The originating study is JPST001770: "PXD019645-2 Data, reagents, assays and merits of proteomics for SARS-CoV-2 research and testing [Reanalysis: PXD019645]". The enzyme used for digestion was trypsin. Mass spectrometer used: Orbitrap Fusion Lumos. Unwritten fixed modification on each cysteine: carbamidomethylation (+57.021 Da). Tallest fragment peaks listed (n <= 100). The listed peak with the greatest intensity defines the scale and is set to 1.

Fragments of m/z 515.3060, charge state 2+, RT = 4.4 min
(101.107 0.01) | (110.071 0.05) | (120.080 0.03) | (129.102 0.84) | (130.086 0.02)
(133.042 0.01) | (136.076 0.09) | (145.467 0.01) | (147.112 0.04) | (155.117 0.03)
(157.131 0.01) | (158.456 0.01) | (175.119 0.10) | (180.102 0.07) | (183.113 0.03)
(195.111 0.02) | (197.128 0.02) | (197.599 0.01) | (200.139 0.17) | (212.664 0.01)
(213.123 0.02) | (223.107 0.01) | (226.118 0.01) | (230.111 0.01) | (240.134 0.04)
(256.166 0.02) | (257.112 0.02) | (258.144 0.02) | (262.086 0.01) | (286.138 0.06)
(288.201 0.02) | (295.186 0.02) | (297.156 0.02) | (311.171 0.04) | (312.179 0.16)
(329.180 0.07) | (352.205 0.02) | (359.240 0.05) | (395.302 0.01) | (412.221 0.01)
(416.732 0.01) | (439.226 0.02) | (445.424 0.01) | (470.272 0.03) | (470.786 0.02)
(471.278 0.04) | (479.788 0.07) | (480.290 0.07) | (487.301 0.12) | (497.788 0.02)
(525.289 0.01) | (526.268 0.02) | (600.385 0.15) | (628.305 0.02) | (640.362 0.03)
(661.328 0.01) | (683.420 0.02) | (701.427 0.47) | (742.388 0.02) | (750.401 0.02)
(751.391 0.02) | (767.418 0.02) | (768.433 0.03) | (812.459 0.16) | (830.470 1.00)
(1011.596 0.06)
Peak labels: 175.119 y1 +R, 288.201 y2 +L, 359.240 y3 +A, 487.301 y4 +Q, 600.385 y5 +I, 701.427 y6 +T, 830.470 y7 +E, 479.788 y8 2+ +K, 200.139 b2 +AK, 329.180 b3 +E, 470.272 y4-NH3, 683.420 y6-H2O, 812.459 y7-H2O, 470.786 y8-H2O 2+, 471.278 y8-NH3 2+, 183.113 b2-NH3, 311.171 b3-H2O, 412.221 b4-H2O, 240.134 int. KE-H2O, 258.144 int. KE, 101.107 immonium K, 480.290 y8 2+ isotope
Putative peptide: AKETIQALR (99%)
Precursor mass error: -0.4 ppm
Matched intensity: 58%
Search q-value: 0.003
Precursor neutral mass: 1028.597 Da